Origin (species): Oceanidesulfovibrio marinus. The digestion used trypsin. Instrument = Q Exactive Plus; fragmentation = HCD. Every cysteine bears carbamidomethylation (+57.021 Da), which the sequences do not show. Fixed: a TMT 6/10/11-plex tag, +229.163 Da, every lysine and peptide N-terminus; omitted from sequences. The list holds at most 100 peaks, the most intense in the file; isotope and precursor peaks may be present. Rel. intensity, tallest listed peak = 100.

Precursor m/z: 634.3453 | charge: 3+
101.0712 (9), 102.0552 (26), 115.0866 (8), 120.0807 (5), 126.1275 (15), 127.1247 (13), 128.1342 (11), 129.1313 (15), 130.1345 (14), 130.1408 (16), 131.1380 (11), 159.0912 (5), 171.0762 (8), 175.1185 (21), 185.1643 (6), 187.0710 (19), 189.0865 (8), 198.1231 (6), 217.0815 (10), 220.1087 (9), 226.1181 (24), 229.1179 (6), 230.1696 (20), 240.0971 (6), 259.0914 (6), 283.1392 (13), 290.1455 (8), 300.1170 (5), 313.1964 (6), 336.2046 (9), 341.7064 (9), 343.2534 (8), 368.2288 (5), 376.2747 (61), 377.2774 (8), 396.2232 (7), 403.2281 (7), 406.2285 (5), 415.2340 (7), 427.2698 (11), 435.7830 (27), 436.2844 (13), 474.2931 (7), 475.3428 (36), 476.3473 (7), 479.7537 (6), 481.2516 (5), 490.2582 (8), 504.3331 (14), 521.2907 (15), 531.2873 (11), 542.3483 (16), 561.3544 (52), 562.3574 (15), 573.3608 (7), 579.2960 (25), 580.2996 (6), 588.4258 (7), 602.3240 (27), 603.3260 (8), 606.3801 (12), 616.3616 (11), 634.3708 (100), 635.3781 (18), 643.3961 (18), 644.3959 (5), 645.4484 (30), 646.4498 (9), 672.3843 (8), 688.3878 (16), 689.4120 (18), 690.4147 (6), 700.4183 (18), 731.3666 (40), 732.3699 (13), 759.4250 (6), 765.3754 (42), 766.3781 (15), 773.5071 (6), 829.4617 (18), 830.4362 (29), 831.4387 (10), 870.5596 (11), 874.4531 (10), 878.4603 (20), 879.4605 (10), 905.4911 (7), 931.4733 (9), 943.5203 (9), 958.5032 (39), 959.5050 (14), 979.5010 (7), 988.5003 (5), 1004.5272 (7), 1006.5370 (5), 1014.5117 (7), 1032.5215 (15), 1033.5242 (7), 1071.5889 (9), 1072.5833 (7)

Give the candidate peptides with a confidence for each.
  LAGATGEELVEAQLDR, 99%

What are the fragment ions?
101.0712 = imm Q; 102.0552 = imm E; 126.1275 = reporter; 127.1247 = reporter; 128.1342 = reporter; 129.1313 = reporter; 130.1345 = reporter; 130.1408 = reporter; 131.1380 = reporter; 175.1185 = y1; 230.1696 = whole tag; 290.1455 = y2; 343.2534 = b1; 403.2281 = y3; 531.2873 = y4; 542.3483 = b4; 602.3240 = y5; 603.3260 = y5+i; 643.3961 = b5; 644.3959 = b5+i; 700.4183 = b6; 731.3666 = y6; 732.3699 = y6+i; 829.4617 = b7; 830.4362 = y7; 831.4387 = y7+i; 943.5203 = y8; 958.5032 = b8; 959.5050 = b8+i; 1071.5889 = b9; 1072.5833 = b9+i
Probably co-isolated: IMVDADGTPQGIVK (3+), giving 376.2747 = y1; 474.2931 = b2; 475.3428 = y2; 573.3608 = b3; 588.4258 = y3; 645.4484 = y4; 688.3878 = b4; 759.4250 = b5; 773.5071 = y5; 870.5596 = y6; 874.4531 = b6; 931.4733 = b7; 1032.5215 = b8